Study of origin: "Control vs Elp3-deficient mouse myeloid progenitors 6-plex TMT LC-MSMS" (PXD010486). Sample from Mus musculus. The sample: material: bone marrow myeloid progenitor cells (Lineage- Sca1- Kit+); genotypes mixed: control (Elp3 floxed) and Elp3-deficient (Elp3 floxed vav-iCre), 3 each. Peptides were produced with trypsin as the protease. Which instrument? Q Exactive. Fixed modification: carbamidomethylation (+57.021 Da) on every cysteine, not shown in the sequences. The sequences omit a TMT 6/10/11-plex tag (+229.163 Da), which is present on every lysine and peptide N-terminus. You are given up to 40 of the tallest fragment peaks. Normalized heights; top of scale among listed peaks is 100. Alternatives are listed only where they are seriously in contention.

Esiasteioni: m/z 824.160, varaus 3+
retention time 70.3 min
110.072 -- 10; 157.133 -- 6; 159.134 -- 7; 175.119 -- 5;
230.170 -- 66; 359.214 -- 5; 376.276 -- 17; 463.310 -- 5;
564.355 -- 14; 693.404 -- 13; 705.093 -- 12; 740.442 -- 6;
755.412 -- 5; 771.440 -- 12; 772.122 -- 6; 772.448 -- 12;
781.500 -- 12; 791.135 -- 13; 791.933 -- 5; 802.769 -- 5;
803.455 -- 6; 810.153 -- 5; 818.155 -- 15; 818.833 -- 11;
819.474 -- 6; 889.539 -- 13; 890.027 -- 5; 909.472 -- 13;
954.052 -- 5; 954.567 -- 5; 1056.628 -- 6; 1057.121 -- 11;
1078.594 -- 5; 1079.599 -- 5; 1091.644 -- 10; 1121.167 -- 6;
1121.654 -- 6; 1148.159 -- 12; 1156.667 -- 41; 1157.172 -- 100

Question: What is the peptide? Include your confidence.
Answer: EFKEVLKSEETSK
Match confidence: almost certain

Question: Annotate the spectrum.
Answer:
376.276: y(1) +K
463.310: y(2) +S
564.355: y(3) +T
693.404: y(4) +E
909.472: y(6) +SE
1056.628: y(12)^2
359.214: b(1) +E
1091.644: b(5)
781.500: b(7)^2 +LK
889.539: b(9)^2 +SE
954.052: b(10)^2 +E
818.155: parent-H2O^3
230.170: intact tag
1057.121: y(12)^2 13C

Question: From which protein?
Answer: Ubiquitin-conjugating enzyme E2 K (Ube2k, P61087), residues 12 to 24.

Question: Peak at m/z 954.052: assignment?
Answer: m/z 954.052 corresponds to b(10)^2, i.e. the first 10 residues (EFKEVLKSEE), charge 2+.

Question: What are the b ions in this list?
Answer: b1, b5, b7, b9 and b10.